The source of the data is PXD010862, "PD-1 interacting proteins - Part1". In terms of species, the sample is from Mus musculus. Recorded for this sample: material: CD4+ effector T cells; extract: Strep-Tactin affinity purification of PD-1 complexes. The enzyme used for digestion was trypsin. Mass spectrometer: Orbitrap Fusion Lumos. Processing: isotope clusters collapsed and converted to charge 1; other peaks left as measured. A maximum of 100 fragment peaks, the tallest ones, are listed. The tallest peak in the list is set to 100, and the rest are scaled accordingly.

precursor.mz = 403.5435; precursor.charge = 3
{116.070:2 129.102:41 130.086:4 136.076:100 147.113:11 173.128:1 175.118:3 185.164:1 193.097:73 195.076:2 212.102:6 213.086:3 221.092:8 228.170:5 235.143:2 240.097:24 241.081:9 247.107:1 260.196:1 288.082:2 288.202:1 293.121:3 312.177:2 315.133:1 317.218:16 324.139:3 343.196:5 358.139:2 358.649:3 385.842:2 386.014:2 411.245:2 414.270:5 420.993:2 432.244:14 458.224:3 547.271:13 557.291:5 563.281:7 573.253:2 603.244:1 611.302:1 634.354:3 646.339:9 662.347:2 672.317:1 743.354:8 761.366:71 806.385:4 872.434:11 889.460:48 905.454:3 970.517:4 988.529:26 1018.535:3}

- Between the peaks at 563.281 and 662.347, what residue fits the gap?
  The distance between the peaks is 99.066, which fits the residue mass of valine (V), 99.068.

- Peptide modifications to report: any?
  Negative.

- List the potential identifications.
  GYVKDVDDGLK
Confidence: confident

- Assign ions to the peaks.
  129.102 [y1-H2O+], 130.086 [y1-NH3+], 136.076 [immonium Y], 147.113 [y1+], 193.097 [a2+], 221.092 [b2+], 228.170 [internal VK], 260.196 [y2+], 288.082 [internal DDG], 317.218 [y3+], 343.196 [internal VKD], 432.244 [y4+], 458.224 [internal KDVD], 547.271 [y5+], 563.281 [b5+], 634.354 [a6+], 646.339 [y6+], 662.347 [b6+], 743.354 [y7-H2O+], 761.366 [y7+], 872.434 [y8-NH3+], 889.460 [y8+], 970.517 [y9-H2O+], 988.529 [y9+]